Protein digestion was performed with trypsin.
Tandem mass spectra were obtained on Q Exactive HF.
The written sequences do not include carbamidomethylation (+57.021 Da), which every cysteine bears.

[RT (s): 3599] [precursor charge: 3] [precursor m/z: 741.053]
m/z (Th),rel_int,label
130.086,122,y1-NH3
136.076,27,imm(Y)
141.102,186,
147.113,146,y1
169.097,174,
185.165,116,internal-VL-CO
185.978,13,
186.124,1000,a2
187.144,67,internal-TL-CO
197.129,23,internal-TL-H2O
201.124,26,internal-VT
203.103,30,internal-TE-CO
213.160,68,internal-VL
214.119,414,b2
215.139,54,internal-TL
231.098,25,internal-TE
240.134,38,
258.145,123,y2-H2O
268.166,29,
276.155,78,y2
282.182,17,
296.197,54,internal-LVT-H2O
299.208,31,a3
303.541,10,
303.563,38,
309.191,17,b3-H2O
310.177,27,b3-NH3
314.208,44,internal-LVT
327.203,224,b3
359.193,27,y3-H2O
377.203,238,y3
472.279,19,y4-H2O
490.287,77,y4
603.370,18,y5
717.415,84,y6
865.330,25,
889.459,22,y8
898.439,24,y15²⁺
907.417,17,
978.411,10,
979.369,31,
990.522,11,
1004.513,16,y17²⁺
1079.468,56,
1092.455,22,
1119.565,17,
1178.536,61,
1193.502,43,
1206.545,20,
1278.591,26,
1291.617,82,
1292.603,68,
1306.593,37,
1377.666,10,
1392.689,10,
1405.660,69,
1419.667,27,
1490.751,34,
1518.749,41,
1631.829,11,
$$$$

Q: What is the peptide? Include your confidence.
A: NVLVTLYERDEGN[Deamidated]NLLTEK
ID confidence: probable
Close rivals: none

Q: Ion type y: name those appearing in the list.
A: y1, y2, y3, y4, y5, y6, y8, y15 and y17.